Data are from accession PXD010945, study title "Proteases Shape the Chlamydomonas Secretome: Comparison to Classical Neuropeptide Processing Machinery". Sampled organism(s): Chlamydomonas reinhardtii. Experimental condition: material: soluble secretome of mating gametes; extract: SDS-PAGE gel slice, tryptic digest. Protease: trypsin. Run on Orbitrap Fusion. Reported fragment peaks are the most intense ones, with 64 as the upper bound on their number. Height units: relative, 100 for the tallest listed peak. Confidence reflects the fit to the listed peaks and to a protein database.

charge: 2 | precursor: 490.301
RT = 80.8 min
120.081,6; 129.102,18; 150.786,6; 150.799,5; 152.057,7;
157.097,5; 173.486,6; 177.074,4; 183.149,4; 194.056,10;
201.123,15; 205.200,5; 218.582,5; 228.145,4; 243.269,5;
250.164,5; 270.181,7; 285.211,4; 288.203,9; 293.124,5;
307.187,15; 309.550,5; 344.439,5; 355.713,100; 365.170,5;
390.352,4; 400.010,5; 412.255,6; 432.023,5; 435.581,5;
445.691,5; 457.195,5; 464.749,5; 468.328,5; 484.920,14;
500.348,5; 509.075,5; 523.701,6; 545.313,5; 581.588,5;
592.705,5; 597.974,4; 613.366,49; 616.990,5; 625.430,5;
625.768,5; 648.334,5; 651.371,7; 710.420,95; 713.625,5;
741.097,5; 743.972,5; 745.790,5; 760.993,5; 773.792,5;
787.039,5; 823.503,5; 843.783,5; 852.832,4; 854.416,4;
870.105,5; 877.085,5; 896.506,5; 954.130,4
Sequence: GVLPPVELR (95%)
PTMs: none
Elemental formula: C45H78N12O12
Theoretical neutral mass: 978.5862 Da
Backbone bonds with an ion: 4 of 8
Order not fixed by the main ion series: G1-V2, P5-E7, L8-R9
Assigned peaks: [(355.713, "y6++"), (710.420, "y6+"), (613.366, "y5+"), (129.102, "a2+"), (307.187, "y5++"), (288.203, "y2+"), (270.181, "b3+"), (412.255, "y7++"), (823.503, "y7+"), (157.097, "b2+")]